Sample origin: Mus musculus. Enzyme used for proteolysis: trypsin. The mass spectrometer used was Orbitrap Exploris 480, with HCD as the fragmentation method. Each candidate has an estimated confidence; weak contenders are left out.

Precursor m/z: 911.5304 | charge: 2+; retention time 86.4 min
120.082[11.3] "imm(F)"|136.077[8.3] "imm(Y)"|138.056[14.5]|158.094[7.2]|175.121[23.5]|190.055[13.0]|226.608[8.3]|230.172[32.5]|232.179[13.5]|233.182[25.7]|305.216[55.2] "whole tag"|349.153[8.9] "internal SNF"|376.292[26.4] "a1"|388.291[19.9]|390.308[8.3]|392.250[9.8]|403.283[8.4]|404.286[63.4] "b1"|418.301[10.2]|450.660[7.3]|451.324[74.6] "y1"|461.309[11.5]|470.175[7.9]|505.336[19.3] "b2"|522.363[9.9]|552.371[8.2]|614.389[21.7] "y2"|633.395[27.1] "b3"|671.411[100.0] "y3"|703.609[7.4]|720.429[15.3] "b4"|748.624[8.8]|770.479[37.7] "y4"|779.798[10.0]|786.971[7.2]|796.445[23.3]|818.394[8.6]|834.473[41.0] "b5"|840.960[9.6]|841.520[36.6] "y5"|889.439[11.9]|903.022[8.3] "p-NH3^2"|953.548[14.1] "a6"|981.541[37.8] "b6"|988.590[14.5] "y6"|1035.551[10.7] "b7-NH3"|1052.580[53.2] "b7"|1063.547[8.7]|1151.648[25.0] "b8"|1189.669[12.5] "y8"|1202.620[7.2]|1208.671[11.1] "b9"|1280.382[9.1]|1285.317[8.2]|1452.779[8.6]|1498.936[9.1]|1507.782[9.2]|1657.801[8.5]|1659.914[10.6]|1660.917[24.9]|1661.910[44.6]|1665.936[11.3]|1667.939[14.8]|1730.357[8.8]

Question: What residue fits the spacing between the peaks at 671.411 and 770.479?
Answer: Gap: 99.068 | Match: valine (V) | Residue mass: 99.068

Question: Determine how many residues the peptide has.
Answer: Residues: 11.

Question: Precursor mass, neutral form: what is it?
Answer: 1821.046 Da, from (m/z − 1.00728) × 2.

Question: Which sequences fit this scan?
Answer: (+304.21)-VTQSNFAVGYK(+304.21) (confidence 99%)

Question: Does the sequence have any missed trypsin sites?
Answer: The peptide contains none.

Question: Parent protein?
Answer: Non-selective voltage-gated ion channel VDAC1 (Vdac1, Q60932), residues 177 to 187.

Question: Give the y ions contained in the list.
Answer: y1, y2, y3, y4, y5, y6 and y8.